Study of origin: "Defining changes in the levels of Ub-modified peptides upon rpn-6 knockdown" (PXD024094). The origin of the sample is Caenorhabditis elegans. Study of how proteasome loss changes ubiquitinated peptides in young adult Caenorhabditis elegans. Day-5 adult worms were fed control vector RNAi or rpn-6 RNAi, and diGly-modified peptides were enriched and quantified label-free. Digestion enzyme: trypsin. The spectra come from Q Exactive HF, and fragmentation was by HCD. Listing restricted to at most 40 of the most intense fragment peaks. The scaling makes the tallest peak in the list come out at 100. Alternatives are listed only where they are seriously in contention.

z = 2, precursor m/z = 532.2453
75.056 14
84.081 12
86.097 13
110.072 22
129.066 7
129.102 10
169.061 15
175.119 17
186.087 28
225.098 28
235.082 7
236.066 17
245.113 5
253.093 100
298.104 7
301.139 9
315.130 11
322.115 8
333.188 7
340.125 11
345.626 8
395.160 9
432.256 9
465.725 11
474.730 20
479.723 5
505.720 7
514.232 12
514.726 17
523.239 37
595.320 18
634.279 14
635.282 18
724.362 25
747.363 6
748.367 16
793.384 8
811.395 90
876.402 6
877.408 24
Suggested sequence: DHSEYVASR, 99%
Mods: none; Molecular formula: C44H66N14O17; Error: +2.8 ppm; Share of listed intensity explained: 59%; Backbone bonds with an ion: 7 of 8; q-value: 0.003; Source protein: ATP synthase-coupling factor 6, mitochondrial (atp-4, O16517); Residues: 105-113; Species: Caenorhabditis elegans; Residues the ladder does not order: A7-S8
Peak labels: 175.119 = y1, 333.188 = y3, 432.256 = y4, 595.320 = y5, 724.362 = y6, 811.395 = y7, 474.730 = y8^2, 253.093 = b2, 340.125 = b3, 793.384 = y7-H2O, 465.725 = y8-H2O^2, 235.082 = b2-H2O, 322.115 = b3-H2O, 225.098 = a2, 523.239 = p-H2O^2, 110.072 = imm(H)